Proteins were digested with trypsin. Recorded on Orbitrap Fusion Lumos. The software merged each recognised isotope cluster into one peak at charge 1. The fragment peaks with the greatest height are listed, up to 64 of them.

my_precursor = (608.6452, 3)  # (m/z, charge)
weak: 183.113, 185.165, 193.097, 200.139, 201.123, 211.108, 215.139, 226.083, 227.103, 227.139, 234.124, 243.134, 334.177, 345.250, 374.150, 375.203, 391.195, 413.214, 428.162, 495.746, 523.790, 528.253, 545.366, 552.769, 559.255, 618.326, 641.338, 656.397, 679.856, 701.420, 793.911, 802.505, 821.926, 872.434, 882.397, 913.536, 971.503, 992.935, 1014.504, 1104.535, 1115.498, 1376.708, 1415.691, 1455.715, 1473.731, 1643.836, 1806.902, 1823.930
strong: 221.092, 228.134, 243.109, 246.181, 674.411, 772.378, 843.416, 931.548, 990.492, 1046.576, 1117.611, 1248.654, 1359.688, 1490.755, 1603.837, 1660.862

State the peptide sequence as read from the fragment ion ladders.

The precursor m/z of 608.6452 at charge 3+ translates to a neutral mass of 1822.914 Da.

y ladder from the C-terminus, baseline water + proton = 19.018:
y2 246.181: +227.163 = a mass that would fit K + V
y3 345.250: +99.069 = V
y5 545.366: +200.116 = a mass that would fit L/I + S, or T + V
y6 674.411: +129.045 = E
y7 802.505: +128.094 = K
y8 931.548: +129.043 = E
y9 1046.576: +115.028 = D
y10 1117.611: +71.035 = A
y11 1248.654: +131.043 = M
y12 1376.708: +128.054 = Q
y13 1490.755: +114.047 = N
y14 1603.837: +113.082 = L/I
y15 1660.862: +57.025 = G
How far from the last y ion to MH+? 163.06 = Y

b ions read from the N-terminal end; the starting point is a proton (1.007):
b2 221.092: +220.085 = a mass that would fit G + Y
b3 334.177: +113.085 = L/I

Sequence with mass gaps: YGLNQMADEKE{200.116}V{227.163}. L stands for leucine or isoleucine, which have the same mass.

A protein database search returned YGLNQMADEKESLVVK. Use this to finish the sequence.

200.116: SL, 200.116 by calculation
227.163: VK, 227.163 by calculation
Its calculated mass is 1822.913 Da, and the precursor gives 1822.914.

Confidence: very strong, 99%
Peak annotations: 183.113 is int SL-18 | 193.097 is a2 | 200.139 is int LN-28 | 201.123 is int SL | 221.092 is b2 | 228.134 is int LN | 243.109 is int NQ | 246.181 is y2 | 334.177 is b3 | 345.250 is y3 | 374.150 is int NQM | 413.214 is int GLNQ | 523.790 is y9(2+) | 545.366 is y5 | 559.255 is b5-17 | 656.397 is y6-18 | 674.411 is y6 | 679.856 is y12-18(2+) | 793.911 is y14-17(2+) | 802.505 is y7 | 821.926 is y15-18(2+) | 913.536 is y8-18 | 931.548 is y8 | 1046.576 is y9 | 1117.611 is y10 | 1248.654 is y11 | 1359.688 is y12-17 | 1376.708 is y12 | 1473.731 is y13-17 | 1490.755 is y13 | 1603.837 is y14 | 1643.836 is y15-17 | 1660.862 is y15 | 1823.930 is p